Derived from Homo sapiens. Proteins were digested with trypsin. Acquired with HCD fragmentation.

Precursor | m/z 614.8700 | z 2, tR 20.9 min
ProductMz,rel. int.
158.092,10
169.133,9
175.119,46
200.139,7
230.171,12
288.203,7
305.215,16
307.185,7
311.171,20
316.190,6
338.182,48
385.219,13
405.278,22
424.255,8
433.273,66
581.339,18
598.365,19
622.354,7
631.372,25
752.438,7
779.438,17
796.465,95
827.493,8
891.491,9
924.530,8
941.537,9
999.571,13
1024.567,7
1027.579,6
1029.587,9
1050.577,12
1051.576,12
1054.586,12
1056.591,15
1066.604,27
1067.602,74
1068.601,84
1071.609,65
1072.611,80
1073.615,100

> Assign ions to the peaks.
y1-NH3 (158.092) | y1 (175.119) | y2 (288.203) | cleaved tag (305.215) | internal PVN (311.171) | y3-NH3 (385.219) | a1 (405.278) | internal PVNI (424.255) | b1 (433.273) | y5-NH3 (581.339) | y5 (598.365) | internal PTPVNI (622.354) | b3 (631.372) | y7-NH3 (779.438) | y7 (796.465) | b5 (827.493) | b6 (941.537)

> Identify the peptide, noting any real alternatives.
(tmtpro)-QPTPVNIR - secure, 99%